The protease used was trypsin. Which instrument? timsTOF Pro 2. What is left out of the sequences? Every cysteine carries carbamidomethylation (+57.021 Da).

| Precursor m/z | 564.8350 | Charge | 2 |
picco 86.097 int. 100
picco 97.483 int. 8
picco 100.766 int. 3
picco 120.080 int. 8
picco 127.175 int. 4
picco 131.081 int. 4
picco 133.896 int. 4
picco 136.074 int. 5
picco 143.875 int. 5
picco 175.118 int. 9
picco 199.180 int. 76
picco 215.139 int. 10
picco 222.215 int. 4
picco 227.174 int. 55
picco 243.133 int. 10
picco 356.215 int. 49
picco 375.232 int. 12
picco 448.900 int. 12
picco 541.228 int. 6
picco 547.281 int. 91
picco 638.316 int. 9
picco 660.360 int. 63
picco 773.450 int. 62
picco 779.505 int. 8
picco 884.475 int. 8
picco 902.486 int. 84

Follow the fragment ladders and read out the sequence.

A precursor at m/z 564.8350 with charge 2+ means a neutral mass of 1127.655 Da.

From a start of water plus a proton (19.018), the y ions read from the C-terminal end:
y1 175.118: +156.100 = R
y3 375.232: +200.114 = a gap that may be L/I + S, or T + V (this step gives no order)
y5 547.281: +172.049 = a gap that may be D + G (this step gives no order)
y6 660.360: +113.079 = L/I
y7 773.450: +113.090 = L/I
y8 902.486: +129.036 = E
Final y -> MH+: 226.18 = a mass that would fit L/I + L/I

b series from the N-terminal end, starting value H+ (1.007):
b2 227.174: +226.167 = a mass that would fit L/I + L/I
b3 356.215: +129.041 = E

Together the steps give <226.167>ELL<172.049><200.114>R, with each open stretch written as its mass. Each L may be isoleucine.

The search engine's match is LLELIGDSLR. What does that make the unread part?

- LL: calculated 226.168, observed 226.167
- GD: calculated 172.048, observed 172.049
- SL: calculated 200.116, observed 200.114
Its calculated mass is 1127.655 Da, and the precursor gives 1127.655.

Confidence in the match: near certain
Peak annotations:
* 175.12 = y1+
* 375.23 = y3+
* 547.28 = y5+
* 660.36 = y6+
* 773.45 = y7+
* 902.49 = y8+
* 227.17 = b2+
* 356.22 = b3+
* 884.48 = y8-H2O+
* 199.18 = a2+
* 215.14 = int LE-CO
* 243.13 = int LE
* 86.10 = immonium L/I